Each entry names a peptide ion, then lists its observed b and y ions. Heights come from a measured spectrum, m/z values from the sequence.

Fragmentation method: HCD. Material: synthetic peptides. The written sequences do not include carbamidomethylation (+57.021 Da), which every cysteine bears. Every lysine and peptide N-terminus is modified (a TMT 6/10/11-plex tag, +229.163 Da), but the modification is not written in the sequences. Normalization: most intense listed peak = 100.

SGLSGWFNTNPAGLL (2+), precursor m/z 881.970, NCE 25
132.10 1 y1
245.19 5 y2
302.21 2 y3
470.30 69 y5
487.31 8 b3
574.34 6 b4
584.34 5 y6
631.36 5 b5
799.43 2 y8
817.44 27 b6
946.50 2 y9
964.51 26 b7
1078.55 16 b8
1179.60 19 b9
1276.63 6 y12
1293.64 100 b10
1461.73 4 b12
1518.75 6 b13

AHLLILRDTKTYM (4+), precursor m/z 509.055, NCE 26
150.06 7 y1
219.64 14 b2++
276.18 36 b3++
313.12 7 y2
332.72 29 b4++
438.27 64 b2
540.68 14 b10+++
551.35 21 b3
574.37 36 b11+++
628.72 29 b12+++
628.85 29 y8++
685.39 100 y9++
741.93 79 y10++
798.47 7 y11++

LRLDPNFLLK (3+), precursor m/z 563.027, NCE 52
250.18 64 b2++
306.72 5 b3++
343.25 24 b1
364.24 100 b4++
376.28 53 y1
412.76 3 b5++
469.78 12 b6++
489.36 34 y2
499.36 14 b2
602.44 8 y3
612.44 6 b3
727.47 22 b4
749.51 2 y4
938.56 5 b6
960.61 1 y6

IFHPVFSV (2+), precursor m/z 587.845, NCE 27
205.12 6 y2
343.25 6 b1
352.19 10 y3
362.72 10 b4++
412.26 84 b5++
485.79 100 b6++
529.31 62 b7++
548.31 17 y5
627.38 50 b3
823.50 12 b5

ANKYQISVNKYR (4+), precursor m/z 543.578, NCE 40
175.12 59 y1
301.21 18 b1
338.18 6 y2
386.76 65 b3++
415.25 12 b2
454.78 12 y5++
468.29 53 b4++
498.30 12 y6++
532.32 100 b5++
554.84 18 y7++
588.86 29 b6++
612.04 24 b10+++
618.87 12 y8++
624.37 18 y11+++
632.38 35 b7++
666.40 53 b11+++
700.40 12 y9++
809.48 6 y4
908.55 6 y5
995.58 12 y6
1108.67 12 y7

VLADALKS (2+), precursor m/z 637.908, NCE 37
329.24 93 b1
442.32 54 b2
463.31 37 y2
513.36 25 b3
576.39 18 y3
585.39 64 b7++
628.39 100 b4
647.43 79 y4
699.42 38 b5
762.46 32 y5
812.51 26 b6
833.49 43 y6
946.58 67 y7

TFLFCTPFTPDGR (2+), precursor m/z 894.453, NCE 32
175.12 7 y1
232.14 100 y2
331.22 26 b1
347.17 2 y3
444.22 19 y4
478.29 26 b2
545.27 6 y5
591.37 36 b3
738.44 23 b4
789.39 27 y7
890.44 10 y8
898.47 19 b5
999.52 36 b6
1050.47 18 y9
1197.54 27 y10
1243.64 9 b8
1310.62 15 y11
1344.69 14 b9
1457.69 18 y12
1556.77 18 b11
1613.79 3 b12

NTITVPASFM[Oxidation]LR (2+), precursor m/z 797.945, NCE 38
175.12 43 y1
288.20 14 y2
344.21 48 b1
445.26 64 b2
558.34 44 b3
659.39 82 b4
758.46 100 b5
837.43 15 y7
926.55 9 b7
1013.58 12 b8
1037.54 7 y9
1160.65 4 b9

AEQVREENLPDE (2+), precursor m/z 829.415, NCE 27
301.21 3 b1
360.14 26 y3
430.25 3 b2
471.76 3 b6++
473.22 3 y4
536.29 6 b7++
558.31 3 b3
593.31 12 b8++
649.85 31 b9++
657.38 2 b4
698.38 9 b10++
755.89 100 b11++
1001.45 4 y8
1071.56 2 b7
1100.52 3 y9
1185.61 6 b8
1228.58 6 y10
1298.69 25 b9
1357.62 6 y11

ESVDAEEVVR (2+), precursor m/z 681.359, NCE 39
175.12 100 y1
274.19 12 y2
359.21 39 b1
373.26 39 y3
446.24 24 b2
502.30 35 y4
545.31 16 b3
660.34 93 b4
702.38 95 y6
731.38 36 b5
817.41 14 y7
860.42 48 b6
916.47 7 y8
989.46 61 b7
1003.51 26 y9
1088.53 17 b8

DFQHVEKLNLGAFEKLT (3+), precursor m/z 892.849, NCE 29
345.20 67 b1
590.41 17 y3
620.32 33 b3
671.88 33 b7++
728.42 50 b8++
757.38 17 b4
785.44 100 b9++
841.99 83 b10++
846.53 33 y11++
866.52 33 y5
870.50 50 b11++
906.01 33 b12++
911.05 33 y12++
937.56 17 y6
960.58 33 y13++
985.49 17 b6
994.58 50 y7
1029.11 33 y14++
1044.07 33 b14++
1166.68 33 y16++
1221.70 17 y9

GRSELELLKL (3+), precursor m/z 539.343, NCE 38
132.10 6 y1
222.15 14 b2++
265.67 8 b3++
287.19 2 b1
330.19 61 b4++
386.73 10 b5++
443.29 2 b2
451.25 81 b6++
489.36 100 y2
507.79 40 b7++
530.32 3 b3
564.33 26 b8++
602.44 70 y3
659.37 5 b4
715.53 34 y4
772.45 3 b5
844.57 12 y5
901.49 16 b6
957.65 7 y6
1014.58 9 b7
1127.66 9 b8